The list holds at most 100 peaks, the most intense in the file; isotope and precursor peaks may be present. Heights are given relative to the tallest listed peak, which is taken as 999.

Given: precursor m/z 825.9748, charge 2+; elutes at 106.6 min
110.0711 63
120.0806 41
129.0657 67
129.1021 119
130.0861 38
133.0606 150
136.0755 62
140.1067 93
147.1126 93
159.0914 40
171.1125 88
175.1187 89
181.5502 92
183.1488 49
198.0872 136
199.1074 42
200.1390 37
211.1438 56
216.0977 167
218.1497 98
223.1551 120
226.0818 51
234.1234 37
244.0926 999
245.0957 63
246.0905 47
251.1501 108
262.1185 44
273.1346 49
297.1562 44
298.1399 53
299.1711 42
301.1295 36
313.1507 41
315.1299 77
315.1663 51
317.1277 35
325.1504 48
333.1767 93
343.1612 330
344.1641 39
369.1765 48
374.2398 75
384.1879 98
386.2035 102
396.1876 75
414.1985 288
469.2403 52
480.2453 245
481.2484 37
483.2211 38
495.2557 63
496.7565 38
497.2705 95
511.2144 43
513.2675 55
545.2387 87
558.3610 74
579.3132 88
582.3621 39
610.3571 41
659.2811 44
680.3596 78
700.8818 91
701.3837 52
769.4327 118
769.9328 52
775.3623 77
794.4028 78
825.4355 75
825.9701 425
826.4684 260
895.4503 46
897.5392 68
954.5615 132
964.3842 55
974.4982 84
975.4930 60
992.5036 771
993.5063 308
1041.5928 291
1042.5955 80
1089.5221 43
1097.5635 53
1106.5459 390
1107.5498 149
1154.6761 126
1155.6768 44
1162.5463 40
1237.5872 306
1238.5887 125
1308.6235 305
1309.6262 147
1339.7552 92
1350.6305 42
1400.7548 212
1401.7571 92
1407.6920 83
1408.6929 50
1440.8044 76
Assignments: 147.11 y1 +K | 374.24 y4 +GGL | 558.36 y5 +K[Propionyl] | 897.54 y8 +PEI | 954.56 y9 +G | 1041.59 y10 +S | 1154.68 y11 +I | 1339.76 y13 +GQ | 1440.80 y14 +T | 769.43 y15^2+ +P | 211.14 b2 +LP | 497.27 b5 +TGQ | 610.36 b6 +I | 129.10 y1-H2O | 130.09 y1-NH3 | 480.25 b5-NH3 | 680.36 b7-NH3 | 183.15 a2 | 582.36 a6 | 825.97 prec^2+ | 481.25 b5-NH3 iso1 | 769.93 y15^2+ iso1 | 826.47 prec^2+ iso1 | 1042.60 y10 iso1 | 1155.68 y11 iso1
Match: LPTGQISGPEIK[Propionyl]GGLK
Reliability: 0.90
Close rivals: n/a
Precursor error: -0.1 ppm | Cleavages seen: 10 of 15 | Residues whose order the peaks leave open: G4-Q5, P9-I11, G13-L15

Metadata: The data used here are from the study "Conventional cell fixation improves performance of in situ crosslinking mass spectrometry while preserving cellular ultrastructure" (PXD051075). Organisms in this study: Escherichia coli and Homo sapiens. The digesting enzyme was trypsin. Run on Orbitrap Eclipse, fragmented with HCD.